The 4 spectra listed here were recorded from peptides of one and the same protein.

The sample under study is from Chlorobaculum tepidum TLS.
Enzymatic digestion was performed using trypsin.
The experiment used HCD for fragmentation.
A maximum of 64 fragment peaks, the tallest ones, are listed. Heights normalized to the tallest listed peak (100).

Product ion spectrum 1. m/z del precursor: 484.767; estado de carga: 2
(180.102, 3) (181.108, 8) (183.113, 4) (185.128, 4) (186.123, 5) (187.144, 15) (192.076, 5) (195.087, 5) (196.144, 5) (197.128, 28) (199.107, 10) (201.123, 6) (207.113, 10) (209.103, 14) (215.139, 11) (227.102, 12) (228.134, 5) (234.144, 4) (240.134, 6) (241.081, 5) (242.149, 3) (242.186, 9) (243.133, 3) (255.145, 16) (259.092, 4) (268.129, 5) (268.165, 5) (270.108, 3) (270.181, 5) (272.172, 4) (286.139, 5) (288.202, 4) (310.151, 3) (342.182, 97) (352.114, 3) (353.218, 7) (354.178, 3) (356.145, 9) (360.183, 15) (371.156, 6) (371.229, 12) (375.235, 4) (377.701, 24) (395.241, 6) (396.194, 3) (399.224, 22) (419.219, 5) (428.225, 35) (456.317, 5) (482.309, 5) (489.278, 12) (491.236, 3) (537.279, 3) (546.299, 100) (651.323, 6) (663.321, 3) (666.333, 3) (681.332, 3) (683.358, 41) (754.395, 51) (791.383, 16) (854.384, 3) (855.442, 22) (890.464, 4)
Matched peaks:
181.108 → int. AH-CO
183.113 → int. SL-H2O
187.144 → a2
195.087 → int. HG
197.128 → b2-H2O
201.123 → int. SL
209.103 → int. AH
215.139 → b2
268.165 → b3-H2O
288.202 → y2
310.151 → int. TAH
342.182 → y6²⁺
375.235 → y3
377.701 → y7²⁺
419.219 → y8-H2O²⁺
428.225 → y8²⁺
489.278 → y4
546.299 → y5
663.321 → b7-H2O
666.333 → y6-NH3
681.332 → b7
683.358 → y6
754.395 → y7
855.442 → y8
ID: ITAHGNSLR
Confidence: almost certain, 99%

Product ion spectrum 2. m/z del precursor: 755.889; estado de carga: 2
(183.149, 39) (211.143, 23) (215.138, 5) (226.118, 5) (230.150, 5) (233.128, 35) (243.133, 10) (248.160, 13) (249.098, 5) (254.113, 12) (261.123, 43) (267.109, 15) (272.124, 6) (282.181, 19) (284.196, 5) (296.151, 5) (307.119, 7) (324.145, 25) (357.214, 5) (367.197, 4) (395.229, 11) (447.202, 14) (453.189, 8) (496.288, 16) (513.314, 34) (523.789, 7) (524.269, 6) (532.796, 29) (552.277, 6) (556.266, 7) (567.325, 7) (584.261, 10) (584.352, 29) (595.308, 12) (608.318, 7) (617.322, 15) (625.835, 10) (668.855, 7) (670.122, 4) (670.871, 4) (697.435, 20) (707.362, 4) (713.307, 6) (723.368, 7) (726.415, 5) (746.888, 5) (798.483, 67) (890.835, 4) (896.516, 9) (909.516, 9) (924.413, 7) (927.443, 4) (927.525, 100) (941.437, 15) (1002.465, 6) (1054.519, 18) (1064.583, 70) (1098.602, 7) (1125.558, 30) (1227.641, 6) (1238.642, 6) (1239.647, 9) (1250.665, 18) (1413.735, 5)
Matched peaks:
215.138 → int. TI
226.118 → int. PQ
233.128 → a2
249.098 → int. HE-H2O
261.123 → b2
267.109 → int. HE
282.181 → int. IAP
296.151 → int. WH-CO
324.145 → int. WH
447.202 → b3
453.189 → int. WHE
496.288 → y4-NH3
513.314 → y4
523.789 → y9-H2O²⁺
532.796 → y9²⁺
556.266 → a4
567.325 → y5-NH3
584.261 → b4
584.352 → y5
617.322 → y10-NH3²⁺
625.835 → y10²⁺
697.435 → y6
707.362 → y11²⁺
713.307 → b5
746.888 → precursor-H2O²⁺
798.483 → y7
909.516 → y8-H2O
927.443 → b7
927.525 → y8
1064.583 → y9
1250.665 → y10
1413.735 → y11
ID: PYWHETIAPQIR
Confidence: highly likely, 90%

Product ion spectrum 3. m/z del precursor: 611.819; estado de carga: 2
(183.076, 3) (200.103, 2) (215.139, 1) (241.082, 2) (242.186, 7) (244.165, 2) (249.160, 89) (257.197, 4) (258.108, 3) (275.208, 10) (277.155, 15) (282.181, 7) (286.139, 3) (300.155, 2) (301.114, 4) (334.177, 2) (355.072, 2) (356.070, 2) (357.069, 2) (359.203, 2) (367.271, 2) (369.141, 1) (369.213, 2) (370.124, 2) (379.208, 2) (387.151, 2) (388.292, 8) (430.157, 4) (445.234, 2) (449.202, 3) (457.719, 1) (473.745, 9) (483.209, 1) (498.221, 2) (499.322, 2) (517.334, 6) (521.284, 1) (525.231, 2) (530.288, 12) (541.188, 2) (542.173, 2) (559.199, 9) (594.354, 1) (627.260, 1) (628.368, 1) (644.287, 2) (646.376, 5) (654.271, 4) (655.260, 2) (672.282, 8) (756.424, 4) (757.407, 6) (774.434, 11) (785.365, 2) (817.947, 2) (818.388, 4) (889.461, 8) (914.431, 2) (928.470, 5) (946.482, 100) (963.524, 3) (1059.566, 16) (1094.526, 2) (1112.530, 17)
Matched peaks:
242.186 → int. LK
249.160 → a2
257.197 → y2-H2O
258.108 → int. QE
275.208 → y2
277.155 → b2
286.139 → int. LGD
301.114 → int. GDQ
334.177 → b3
369.141 → int. QEE-H2O
379.208 → y6-NH3²⁺
387.151 → int. QEE
388.292 → y3
430.157 → int. GDQE
445.234 → y7²⁺
449.202 → b4
473.745 → y8²⁺
499.322 → y4-H2O
517.334 → y4
521.284 → y9-H2O²⁺
530.288 → y9²⁺
628.368 → y5-H2O
646.376 → y5
756.424 → y6-H2O
757.407 → y6-NH3
774.434 → y6
889.461 → y7
928.470 → y8-H2O
946.482 → y8
1059.566 → y9
ID: YLGDQEELKK
Confidence: almost certain, 99%

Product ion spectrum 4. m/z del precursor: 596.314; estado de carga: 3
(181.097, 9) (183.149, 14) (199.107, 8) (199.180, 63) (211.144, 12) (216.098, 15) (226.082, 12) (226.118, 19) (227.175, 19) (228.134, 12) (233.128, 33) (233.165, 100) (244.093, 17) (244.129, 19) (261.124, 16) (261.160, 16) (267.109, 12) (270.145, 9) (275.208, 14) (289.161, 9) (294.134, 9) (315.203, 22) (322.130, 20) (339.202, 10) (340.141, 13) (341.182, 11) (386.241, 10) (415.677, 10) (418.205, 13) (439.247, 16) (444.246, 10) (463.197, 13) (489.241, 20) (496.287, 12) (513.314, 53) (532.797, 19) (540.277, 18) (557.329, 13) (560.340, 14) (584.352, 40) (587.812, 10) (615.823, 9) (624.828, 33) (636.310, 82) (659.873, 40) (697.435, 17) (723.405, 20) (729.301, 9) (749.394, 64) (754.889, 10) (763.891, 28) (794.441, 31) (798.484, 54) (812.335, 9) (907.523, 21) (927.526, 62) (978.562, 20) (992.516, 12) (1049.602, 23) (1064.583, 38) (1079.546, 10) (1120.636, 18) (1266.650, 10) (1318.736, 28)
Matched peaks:
233.165 → a2
261.160 → b2
339.202 → int. PQI
463.197 → int. PYW[+15.9949]
496.287 → y4-NH3
513.314 → y4
532.797 → y9²⁺
584.352 → y5
624.828 → y10-H2O²⁺
697.435 → y6
729.301 → int. PYW[+15.9949]HE
754.889 → y12-H2O²⁺
763.891 → y12²⁺
798.484 → y7
927.526 → y8
1064.583 → y9
1266.650 → y10
ID: FLPYW[+15.9949]HETIAPQIR
Confidence: highly likely, 90%

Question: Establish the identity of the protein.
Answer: 2,3-bisphosphoglycerate-dependent phosphoglycerate mutase (gpmA, Q8KFC8).

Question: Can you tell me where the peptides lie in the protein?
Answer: FLPYWHETIAPQIR (159-172), PYWHETIAPQIR (161-172), ITAHGNSLR (179-187), YLGDQEELKK (227-236).

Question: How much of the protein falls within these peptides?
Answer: Out of 247 residues, 33; that is 13%.